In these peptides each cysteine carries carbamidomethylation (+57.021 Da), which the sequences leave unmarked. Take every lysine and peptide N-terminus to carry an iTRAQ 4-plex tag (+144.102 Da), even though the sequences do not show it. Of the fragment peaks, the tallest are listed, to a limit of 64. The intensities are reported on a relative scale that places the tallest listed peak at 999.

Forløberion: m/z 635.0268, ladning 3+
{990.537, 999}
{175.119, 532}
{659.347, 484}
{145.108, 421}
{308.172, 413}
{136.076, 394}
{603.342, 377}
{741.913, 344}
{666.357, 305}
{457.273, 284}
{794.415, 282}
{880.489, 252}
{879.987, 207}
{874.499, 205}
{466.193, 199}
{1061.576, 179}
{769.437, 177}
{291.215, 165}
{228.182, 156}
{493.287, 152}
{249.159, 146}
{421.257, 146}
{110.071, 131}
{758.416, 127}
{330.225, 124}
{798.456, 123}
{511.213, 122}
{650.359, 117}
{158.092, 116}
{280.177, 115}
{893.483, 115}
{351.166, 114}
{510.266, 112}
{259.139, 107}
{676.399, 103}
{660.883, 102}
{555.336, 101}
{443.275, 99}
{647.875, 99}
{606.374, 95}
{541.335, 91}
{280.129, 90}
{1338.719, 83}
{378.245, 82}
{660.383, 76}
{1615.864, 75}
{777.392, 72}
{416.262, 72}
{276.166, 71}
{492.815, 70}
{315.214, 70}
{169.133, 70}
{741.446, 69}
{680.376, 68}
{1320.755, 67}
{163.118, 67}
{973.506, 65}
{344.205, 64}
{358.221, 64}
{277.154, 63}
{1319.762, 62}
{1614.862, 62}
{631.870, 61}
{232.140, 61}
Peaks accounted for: imm. Y = 136.076; cleaved tag = 145.108; y1-NH3 = 158.092; y1 = 175.119; int IY-CO = 249.159; y2-NH3 = 259.139; y2 = 276.166; int IY = 277.154; a1 = 280.177; b1 = 308.172; int GK = 330.225; b2 = 421.257; b5++ = 457.273; int YGK = 493.287; y4 = 510.266; b7++ = 555.336; int IYGK = 606.374; y10++ = 631.870; b9++ = 647.875; y11++ = 660.383; y11++ iso1 = 660.883; y6 = 666.357; y12++ = 741.913; y7-NH3 = 777.392; y7 = 794.415; y13++ = 798.456; y8 = 893.483; y9-NH3 = 973.506; y9 = 990.537; y11 = 1319.762; y11 iso1 = 1320.755
Likeliest peptide: YIYGKPVQGVAYTR (0.99)
Mods: only the fixed ones
Formula: C84[13C]6H139N21[15N]2O22
Monoisotopic mass: 1902.0607 Da
Matched intensity: 59%
Backbone bonds with an ion: 12 of 13
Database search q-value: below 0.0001

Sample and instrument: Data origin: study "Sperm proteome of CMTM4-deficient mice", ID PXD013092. Sample origin: Mus musculus. Conditions of this sample: material: sperm; itraq mix: Cmtm4 knockout and wild type. Digestion was done with trypsin. Spectra from Q Exactive.